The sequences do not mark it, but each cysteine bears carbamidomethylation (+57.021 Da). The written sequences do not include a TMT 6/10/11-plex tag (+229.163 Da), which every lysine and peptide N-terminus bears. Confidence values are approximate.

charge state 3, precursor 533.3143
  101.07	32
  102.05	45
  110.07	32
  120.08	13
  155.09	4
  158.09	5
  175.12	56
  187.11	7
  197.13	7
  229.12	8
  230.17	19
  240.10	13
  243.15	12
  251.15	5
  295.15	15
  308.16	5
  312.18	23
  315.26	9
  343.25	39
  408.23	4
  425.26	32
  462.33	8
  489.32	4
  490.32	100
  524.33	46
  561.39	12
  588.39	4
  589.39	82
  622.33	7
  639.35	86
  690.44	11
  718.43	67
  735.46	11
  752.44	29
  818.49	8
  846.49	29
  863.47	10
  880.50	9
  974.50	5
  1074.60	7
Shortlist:
- LFVEQIDVIHR (prob. 99%)
Modified residues: only the fixed ones; Theoretical neutral mass: 1596.9191 Da; Bonds covered: 10 of 10; Neutral mass: 1596.921 Da; Order not fixed by the main ion series: none
What each peak is: 175.12 is y1 +R, 312.18 is y2 +H, 425.26 is y3 +I, 524.33 is y4 +V, 639.35 is y5 +D, 752.44 is y6 +I, 880.50 is y7 +Q, 343.25 is b1 +L, 490.32 is b2 +F, 589.39 is b3 +V, 718.43 is b4 +E, 846.49 is b5 +Q, 1074.60 is b7 +ID, 158.09 is y1-NH3, 295.15 is y2-NH3, 408.23 is y3-NH3, 622.33 is y5-NH3, 863.47 is y7-NH3, 315.26 is a1, 462.33 is a2, 561.39 is a3, 690.44 is a4, 818.49 is a5, 229.12 is int VE, 251.15 is int IH, 101.07 is immonium Q, 102.05 is immonium E, 110.07 is immonium H, 120.08 is immonium F, 230.17 is whole tag

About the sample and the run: Sample from Nematostella vectensis. Recorded for this sample: material: decellularized mesoglea (extracellular matrix). enzyme=trypsin. Instrument | Q Exactive.